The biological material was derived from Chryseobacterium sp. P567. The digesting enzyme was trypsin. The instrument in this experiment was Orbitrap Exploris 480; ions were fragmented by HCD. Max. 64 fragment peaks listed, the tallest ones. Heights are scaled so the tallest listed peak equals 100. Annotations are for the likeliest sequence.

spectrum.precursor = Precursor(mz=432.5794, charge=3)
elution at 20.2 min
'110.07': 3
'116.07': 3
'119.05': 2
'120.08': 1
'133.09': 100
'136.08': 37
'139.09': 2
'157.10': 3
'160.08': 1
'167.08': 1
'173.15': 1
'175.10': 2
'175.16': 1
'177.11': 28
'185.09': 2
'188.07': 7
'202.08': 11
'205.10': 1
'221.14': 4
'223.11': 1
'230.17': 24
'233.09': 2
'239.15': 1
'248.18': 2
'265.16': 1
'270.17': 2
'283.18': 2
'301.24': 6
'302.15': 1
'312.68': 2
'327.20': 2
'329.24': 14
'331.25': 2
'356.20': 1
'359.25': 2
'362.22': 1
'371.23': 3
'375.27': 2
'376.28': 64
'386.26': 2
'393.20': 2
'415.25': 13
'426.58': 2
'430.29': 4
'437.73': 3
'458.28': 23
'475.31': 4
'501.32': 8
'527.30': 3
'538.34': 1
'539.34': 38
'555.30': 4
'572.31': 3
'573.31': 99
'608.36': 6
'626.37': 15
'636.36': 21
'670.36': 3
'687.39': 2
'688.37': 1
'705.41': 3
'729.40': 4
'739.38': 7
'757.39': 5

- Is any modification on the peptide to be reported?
  Yes. To report: a TMT 6/10/11-plex tag on the N-terminus and a TMT 6/10/11-plex tag on K7.

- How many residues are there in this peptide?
  Length: 7 residues.

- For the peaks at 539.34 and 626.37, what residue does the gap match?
  The separation is 87.03, consistent with serine (S) at residue mass 87.03.

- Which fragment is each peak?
  m/z 136.08: imm Y
m/z 157.10: int(PS-CO)
m/z 167.08: int(PS-H2O)
m/z 185.09: int(PS)
m/z 230.17: whole tag
m/z 270.17: y2²⁺
m/z 301.24: a1
m/z 329.24: b1
m/z 359.25: y1-NH3
m/z 362.22: y4²⁺
m/z 376.28: y1
m/z 426.58: precursor-H2O³⁺
m/z 430.29: a2
m/z 458.28: b2
m/z 539.34: y2
m/z 555.30: b3-H2O
m/z 573.31: b3
m/z 608.36: y3-H2O
m/z 626.37: y3
m/z 670.36: b4
m/z 705.41: y4-H2O
m/z 729.40: a5
m/z 739.38: b5-H2O
m/z 757.39: b5

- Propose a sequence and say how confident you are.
  [TMT6plex]-VEDPSYK[TMT6plex] [secure, 99%]

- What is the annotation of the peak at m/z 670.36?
  Ion: b4. m/z: 670.36. Corresponds to the first 4 residues (VEDP), charge 1+.